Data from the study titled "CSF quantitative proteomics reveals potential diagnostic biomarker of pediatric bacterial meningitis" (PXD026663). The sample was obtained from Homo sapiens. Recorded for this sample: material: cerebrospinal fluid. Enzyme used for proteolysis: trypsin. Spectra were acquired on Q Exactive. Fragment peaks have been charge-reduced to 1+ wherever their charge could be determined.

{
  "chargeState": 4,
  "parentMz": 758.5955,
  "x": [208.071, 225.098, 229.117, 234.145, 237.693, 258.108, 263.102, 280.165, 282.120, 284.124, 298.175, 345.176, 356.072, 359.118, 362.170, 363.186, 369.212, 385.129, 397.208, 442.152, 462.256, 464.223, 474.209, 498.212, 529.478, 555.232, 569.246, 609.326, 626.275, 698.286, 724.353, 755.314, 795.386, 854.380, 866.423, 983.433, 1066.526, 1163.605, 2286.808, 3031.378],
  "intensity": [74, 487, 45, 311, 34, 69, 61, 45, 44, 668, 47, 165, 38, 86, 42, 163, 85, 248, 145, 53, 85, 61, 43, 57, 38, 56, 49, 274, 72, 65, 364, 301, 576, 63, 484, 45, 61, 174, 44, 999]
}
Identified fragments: 234.145 [y2 +SK], 363.186 [y3 +E], 462.256 [y4 +V], 609.326 [y5 +F], 724.353 [y6 +D], 795.386 [y7 +A], 866.423 [y8 +A], 1163.605 [y11 +PSL], 225.098 [b2 +SH], 385.129 [b3 +C[Carbamidomethyl]], 498.212 [b4 +I], 569.246 [b5 +A], 755.314 [b6 +E[Carbamidomethyl]], 854.380 [b7 +V], 983.433 [b8 +E], 345.176 [y3-18], 3031.378 [parent], 229.117 [internal-VE], 258.108 [internal-AE[Carbamidomethyl]], 263.102 [internal-DF], 280.165 [internal-LPS-18], 284.124 [internal-PAD], 298.175 [internal-LPS], 359.118 [internal-END], 362.170 [internal-DFV], 369.212 [internal-PSLA], 397.208 [internal-PADL]
Proposed sequence: SHC[Carbamidomethyl]IAE[Carbamidomethyl]VENDEMPADLPSLAADFVESK (uncertain); [Carbamidomethyl]-SHC[Carbamidomethyl]IAEVENDEMPADLPSLAADFVESK (outside chance)
Too few site-determining ions to place the modification firmly.